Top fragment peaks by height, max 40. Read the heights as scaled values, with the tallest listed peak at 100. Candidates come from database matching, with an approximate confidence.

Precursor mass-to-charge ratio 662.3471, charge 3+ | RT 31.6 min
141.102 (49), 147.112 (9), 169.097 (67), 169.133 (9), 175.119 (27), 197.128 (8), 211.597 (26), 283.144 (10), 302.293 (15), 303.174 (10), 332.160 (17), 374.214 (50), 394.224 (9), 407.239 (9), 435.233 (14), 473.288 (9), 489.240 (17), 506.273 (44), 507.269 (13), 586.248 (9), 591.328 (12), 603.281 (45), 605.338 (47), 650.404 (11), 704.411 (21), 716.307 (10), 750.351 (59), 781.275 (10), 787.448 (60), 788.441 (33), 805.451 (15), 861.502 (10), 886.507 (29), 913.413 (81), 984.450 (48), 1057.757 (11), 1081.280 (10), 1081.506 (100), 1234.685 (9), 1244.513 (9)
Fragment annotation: 141.102 (int PA-CO), 169.097 (int PA), 169.133 (a2), 175.119 (y1), 197.128 (b2), 303.174 (y2), 332.160 (int PAY), 374.214 (y3), 394.224 (b8-H2O(2+)), 407.239 (a4), 435.233 (b4), 489.240 (y4), 506.273 (b5), 586.248 (y5-NH3), 603.281 (y5), 605.338 (b6), 704.411 (b7), 750.351 (y6), 787.448 (b8-H2O), 805.451 (b8), 886.507 (b9-H2O), 913.413 (y7), 984.450 (y8), 1081.506 (y9)
Match: PVTHAVVTVPAYFNDAQR - high
Modifications: none
Theoretical neutral mass: 1984.0167 Da
Matched intensity: 80%
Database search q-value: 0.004
Measured neutral mass: 1984.019 Da
Residues whose order the peaks leave open: P1-V2, T3-H4

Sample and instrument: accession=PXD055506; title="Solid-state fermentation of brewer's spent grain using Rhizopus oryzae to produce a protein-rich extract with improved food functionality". Species in the dataset: Hordeum vulgare and Rhizopus arrhizus. Sample conditions: treatment: solid-state fermentation with Rhizopus oryzae; material: brewer's spent grain. The sample was digested using trypsin. Mass spectrometer: Q Exactive HF. Fragmentation method: HCD.